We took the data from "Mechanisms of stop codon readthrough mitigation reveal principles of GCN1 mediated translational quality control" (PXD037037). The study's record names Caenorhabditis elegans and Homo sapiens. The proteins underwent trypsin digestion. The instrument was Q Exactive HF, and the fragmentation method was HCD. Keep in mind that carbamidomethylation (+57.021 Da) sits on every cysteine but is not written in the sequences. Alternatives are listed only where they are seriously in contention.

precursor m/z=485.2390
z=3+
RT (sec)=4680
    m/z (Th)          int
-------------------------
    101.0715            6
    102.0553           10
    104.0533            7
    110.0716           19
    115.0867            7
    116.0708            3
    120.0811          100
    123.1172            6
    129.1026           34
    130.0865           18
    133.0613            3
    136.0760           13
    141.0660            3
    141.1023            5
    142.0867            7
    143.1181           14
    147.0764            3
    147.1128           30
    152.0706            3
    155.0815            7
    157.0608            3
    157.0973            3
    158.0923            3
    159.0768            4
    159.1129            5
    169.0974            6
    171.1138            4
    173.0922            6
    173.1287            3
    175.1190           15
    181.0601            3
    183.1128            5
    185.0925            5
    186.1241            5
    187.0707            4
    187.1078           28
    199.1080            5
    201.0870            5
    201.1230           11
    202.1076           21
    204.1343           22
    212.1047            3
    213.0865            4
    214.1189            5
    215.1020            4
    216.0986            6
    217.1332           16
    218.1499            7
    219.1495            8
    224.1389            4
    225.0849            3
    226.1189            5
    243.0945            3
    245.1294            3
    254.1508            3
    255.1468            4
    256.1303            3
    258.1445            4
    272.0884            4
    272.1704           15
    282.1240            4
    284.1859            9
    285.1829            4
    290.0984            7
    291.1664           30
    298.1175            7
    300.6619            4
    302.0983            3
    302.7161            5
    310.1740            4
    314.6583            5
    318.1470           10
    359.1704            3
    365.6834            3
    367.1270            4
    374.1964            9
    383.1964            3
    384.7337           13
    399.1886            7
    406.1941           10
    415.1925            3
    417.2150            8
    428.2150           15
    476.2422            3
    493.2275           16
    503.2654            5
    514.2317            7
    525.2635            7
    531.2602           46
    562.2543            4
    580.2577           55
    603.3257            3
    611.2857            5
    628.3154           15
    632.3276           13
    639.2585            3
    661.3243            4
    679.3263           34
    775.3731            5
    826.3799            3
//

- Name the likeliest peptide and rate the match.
  (+42.01)-M(+15.99)KVNPFVSSDSGK
Probability: 0.99

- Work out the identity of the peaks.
  104.0533 imm. M | 120.0811 imm. F | 129.1026 y1-18 | 130.0865 y1-17 | 147.1128 y1 | 186.1241 y2-18 | 187.1078 y2-17 | 204.1343 y2 | 212.1047 int. NP | 214.1189 int. VN | 217.1332 int. PF-28 | 245.1294 int. PF | 254.1508 b2-64 | 272.0884 int. SSD-18 | 282.1240 y6-17^2 | 290.0984 int. SSD | 291.1664 y3 | 314.6583 b5^2 | 318.1470 b2 | 359.1704 int. NPF | 406.1941 y4 | 417.2150 b3 | 493.2275 y5 | 503.2654 a4 | 514.2317 b4-17 | 531.2602 b4 | 562.2543 y6-18 | 580.2577 y6 | 611.2857 b5-17 | 628.3154 b5 | 661.3243 y7-18 | 679.3263 y7 | 775.3731 b6 | 826.3799 y8

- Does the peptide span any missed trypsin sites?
  1, on the C-terminal side of K2.

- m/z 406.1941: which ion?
  Peak at m/z 406.1941, assigned y4: the last 4 residues (DSGK), charge 1+.

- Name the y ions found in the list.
  y1, y2, y3, y4, y5, y6, y7 and y8.

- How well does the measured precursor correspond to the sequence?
  Taking 485.2379 as the calculated m/z, the error equals +2.3 ppm.